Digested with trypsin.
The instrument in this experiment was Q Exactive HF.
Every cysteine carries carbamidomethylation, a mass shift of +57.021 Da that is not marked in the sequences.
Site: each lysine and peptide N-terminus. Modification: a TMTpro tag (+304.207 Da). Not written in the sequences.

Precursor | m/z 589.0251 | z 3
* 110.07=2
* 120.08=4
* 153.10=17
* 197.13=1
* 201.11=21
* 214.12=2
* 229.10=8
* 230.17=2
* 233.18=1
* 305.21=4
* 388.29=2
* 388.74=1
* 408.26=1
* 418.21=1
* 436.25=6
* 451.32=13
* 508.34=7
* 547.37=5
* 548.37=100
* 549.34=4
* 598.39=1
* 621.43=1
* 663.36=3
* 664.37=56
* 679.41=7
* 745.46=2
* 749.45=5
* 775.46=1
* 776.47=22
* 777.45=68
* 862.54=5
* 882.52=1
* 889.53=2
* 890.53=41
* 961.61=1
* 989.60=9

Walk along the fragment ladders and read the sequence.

With m/z 589.0251 and charge 3+, the precursor has a neutral mass of 1764.053 Da.

y ladder (C-terminus first), start = water + proton (19.018):
y1 451.32: +432.30 = K(+304.21)
y2 548.37: +97.05 = P
y3 679.41: +131.04 = M
y4 776.47: +97.06 = P
From the last y ion to the intact peptide (MH+): 988.59 = residues not identified by this step

b ions in order from the N-terminus, measured from a proton (1.007):
b1 436.25: +435.24 = M with the terminal +304.21
b2 549.34: +113.09 = L/I
b3 664.37: +115.03 = D
b4 777.45: +113.08 = L/I
b5 890.53: +113.08 = L/I
b6 989.60: +99.07 = V

The match is MLDLLVPMPK (calculated mass 1764.054 Da). Caveat: nothing in these steps tells L from I.

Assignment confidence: firm
Matched peaks:
| m/z | ion |
|---|---|
| 197.13 | internal-VP |
| 201.11 | internal-PM-CO |
| 229.10 | internal-PM |
| 305.21 | whole tag |
| 388.74 | y4²⁺ |
| 408.26 | a1 |
| 436.25 | b1 |
| 451.32 | y1 |
| 548.37 | y2 |
| 549.34 | b2 |
| 664.37 | b3 |
| 679.41 | y3 |
| 749.45 | a4 |
| 776.47 | y4 |
| 777.45 | b4 |
| 862.54 | a5 |
| 890.53 | b5 |
| 961.61 | a6 |
| 989.60 | b6 |